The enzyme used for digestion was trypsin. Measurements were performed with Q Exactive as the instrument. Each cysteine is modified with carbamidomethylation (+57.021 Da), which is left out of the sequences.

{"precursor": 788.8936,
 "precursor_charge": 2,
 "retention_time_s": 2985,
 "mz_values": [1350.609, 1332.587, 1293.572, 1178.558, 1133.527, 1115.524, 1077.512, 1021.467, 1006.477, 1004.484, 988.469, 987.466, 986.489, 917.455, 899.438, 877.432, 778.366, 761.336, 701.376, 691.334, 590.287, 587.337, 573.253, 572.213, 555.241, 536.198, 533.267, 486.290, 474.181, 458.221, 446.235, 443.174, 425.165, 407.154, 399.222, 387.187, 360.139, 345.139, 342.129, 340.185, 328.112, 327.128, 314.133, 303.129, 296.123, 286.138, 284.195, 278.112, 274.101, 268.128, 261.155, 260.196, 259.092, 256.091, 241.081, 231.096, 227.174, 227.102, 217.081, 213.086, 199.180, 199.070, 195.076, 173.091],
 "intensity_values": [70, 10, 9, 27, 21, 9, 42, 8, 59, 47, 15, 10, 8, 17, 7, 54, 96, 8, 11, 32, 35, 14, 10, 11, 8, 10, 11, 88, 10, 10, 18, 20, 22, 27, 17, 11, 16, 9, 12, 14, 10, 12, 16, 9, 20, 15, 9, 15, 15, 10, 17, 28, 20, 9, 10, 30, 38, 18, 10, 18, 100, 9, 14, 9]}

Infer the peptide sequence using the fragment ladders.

The neutral mass is 1575.773 Da for the 2+ precursor at m/z 788.8936.

y ions, from the C-terminus, starting at water plus a proton (19.018):
y2 261.155: +242.137 = a mass that would fit E + L/I, or K + N
y4 446.235: +185.080 = a mass that would fit A + N, or G + Q
y5 533.267: +87.032 = S
y6 590.287: +57.020 = G
y7 691.334: +101.047 = T
y8 778.366: +87.032 = S
y9 877.432: +99.066 = V
y10 1006.477: +129.045 = E
y11 1077.512: +71.035 = A
y12 1178.558: +101.046 = T
y14 1350.609: +172.051 = a mass that would fit D + G
Going from the last y ion to the whole peptide (MH+): 226.17 = a mass that would fit L/I + L/I

b series read N-terminus first; origin at a proton (1.007):
b2 227.174: +226.167 = a mass that would fit L/I + L/I
b3 284.195: +57.021 = G
b4 399.222: +115.027 = D

What the steps support is [226.167]GDTAEVSTGS[185.080][242.137]; they leave the rest open.

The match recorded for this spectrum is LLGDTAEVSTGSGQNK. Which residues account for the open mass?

- LL: calculated 226.168, observed 226.167
- GQ: calculated 185.080, observed 185.080
- NK: calculated 242.138, observed 242.137
The peptide's calculated mass is 1575.774 Da.

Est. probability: 0.99
Annotation: 173.091 [internal-TA], 199.070 [internal-DT-18], 199.180 [a2], 217.081 [internal-DT], 227.174 [b2], 256.091 [internal-GDT-18], 261.155 [y2], 274.101 [internal-GDT], 284.195 [b3], 286.138 [internal-LGD], 303.129 [internal-TGSG], 345.139 [internal-GDTA], 387.187 [internal-LGDT], 399.222 [b4], 446.235 [y4], 533.267 [y5], 590.287 [y6], 691.334 [y7], 761.336 [y8-17], 778.366 [y8], 877.432 [y9], 988.469 [y10-18], 1006.477 [y10], 1077.512 [y11], 1178.558 [y12], 1332.587 [y14-18], 1350.609 [y14]